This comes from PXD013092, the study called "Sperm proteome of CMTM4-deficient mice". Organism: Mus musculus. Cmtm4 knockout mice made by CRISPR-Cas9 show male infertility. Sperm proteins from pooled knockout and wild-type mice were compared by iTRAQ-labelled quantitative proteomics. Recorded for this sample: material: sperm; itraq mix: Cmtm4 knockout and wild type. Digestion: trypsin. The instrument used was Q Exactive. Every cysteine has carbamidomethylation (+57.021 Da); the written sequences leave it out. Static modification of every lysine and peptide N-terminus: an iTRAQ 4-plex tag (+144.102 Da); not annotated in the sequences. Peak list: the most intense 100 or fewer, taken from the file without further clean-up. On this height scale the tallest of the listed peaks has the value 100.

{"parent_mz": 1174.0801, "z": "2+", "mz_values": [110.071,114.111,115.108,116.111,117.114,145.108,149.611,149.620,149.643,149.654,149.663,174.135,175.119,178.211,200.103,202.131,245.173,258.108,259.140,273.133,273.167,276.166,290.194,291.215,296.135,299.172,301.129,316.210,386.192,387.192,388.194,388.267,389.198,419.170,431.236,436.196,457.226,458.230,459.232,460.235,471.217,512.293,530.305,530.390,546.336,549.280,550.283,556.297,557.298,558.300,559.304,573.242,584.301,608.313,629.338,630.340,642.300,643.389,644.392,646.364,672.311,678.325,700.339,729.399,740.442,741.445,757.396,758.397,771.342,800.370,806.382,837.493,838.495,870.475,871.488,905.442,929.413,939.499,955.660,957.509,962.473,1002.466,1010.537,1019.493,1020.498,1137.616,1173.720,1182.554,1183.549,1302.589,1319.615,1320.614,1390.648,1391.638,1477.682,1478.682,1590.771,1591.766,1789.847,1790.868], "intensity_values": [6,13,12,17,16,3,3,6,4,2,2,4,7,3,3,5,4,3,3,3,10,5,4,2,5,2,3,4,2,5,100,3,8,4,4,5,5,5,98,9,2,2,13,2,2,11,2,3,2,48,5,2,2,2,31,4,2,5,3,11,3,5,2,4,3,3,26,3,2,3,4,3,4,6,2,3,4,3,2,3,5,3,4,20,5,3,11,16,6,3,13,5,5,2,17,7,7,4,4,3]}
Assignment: GADAVAQISAHYGGVQEICTR
Reliability: almost certain, 99%
Mods: only the fixed ones
Elemental formula: C96[13C]3H159N30[15N]O33S
Calculated mass: 2346.1508 Da
Bond coverage: 20 of 20
Species: Mus musculus
Marked peaks:
ion	m/z
b3	388.194
b4	459.232
b5	558.300
b6	629.338
b7	757.396
y9	1019.493
y13	1477.682
reporter ion	116.111
y10	1182.554
reporter ion	117.114
reporter ion	114.111
a5	530.305
y11	1319.615
reporter ion	115.108
y4	549.280
b2	273.167
b4+i	460.235
b3+i	389.198
y1	175.119
y13+i	1478.682
y14	1590.771
b8	870.475
immonium H	110.071
y10+i	1183.549
b5+i	559.304
y3	436.196
y8	962.473
y12	1390.648
y2	276.166
y9+i	1020.498
b1	202.131
internal SAH	296.135
y11+i	1320.614
y5	678.325
a7	729.399
a4	431.236
b6+i	630.340
a2	245.173
b10-18	1010.537
y6	806.382
y16	1789.847
y14+i	1591.766
y3-17	419.170
a1	174.135
b9-18	939.499
y7	905.442
internal HY	301.129
b7+i	758.397
y11-17	1302.589
y2-17	259.140
internal AQ	200.103
internal HY-28	273.133
cleaved tag	145.108
b9	957.509
y9-17	1002.466
internal QE	258.108
y4+i	550.283
internal VAQ	299.172